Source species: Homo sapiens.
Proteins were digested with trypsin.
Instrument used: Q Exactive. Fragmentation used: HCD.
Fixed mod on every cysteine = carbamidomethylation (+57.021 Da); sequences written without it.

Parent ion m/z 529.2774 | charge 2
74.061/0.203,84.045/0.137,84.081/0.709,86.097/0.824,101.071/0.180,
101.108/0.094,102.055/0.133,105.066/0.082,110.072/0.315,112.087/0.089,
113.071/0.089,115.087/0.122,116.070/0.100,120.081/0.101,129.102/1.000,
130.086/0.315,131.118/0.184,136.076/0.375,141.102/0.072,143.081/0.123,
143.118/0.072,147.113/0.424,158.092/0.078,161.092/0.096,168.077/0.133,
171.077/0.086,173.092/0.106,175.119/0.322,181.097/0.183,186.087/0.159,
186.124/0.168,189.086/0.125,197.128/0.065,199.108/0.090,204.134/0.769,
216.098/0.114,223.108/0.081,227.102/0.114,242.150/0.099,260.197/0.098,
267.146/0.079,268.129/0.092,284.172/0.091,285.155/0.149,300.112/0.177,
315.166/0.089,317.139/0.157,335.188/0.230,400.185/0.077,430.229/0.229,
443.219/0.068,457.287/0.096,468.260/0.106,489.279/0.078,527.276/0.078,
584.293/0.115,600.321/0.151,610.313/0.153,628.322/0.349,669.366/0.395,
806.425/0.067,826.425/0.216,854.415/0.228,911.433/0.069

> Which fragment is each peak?
147.113  y1
204.134  y2
430.229  y4
317.139  b2
527.276  b4
628.322  b5
854.415  b7
911.433  b8
129.102  y1-H2O
130.086  y1-NH3
186.124  y2-H2O
315.166  y3-H2O
300.112  b2-NH3
610.313  b5-H2O
826.425  a7
74.061  imm T
84.045  imm E-H2O
84.081  imm K-NH3
86.097  imm L/I
101.108  imm K
102.055  imm E
112.087  imm R-NH3

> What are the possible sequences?
CRPLTPEGK
Confidence: very high, 99%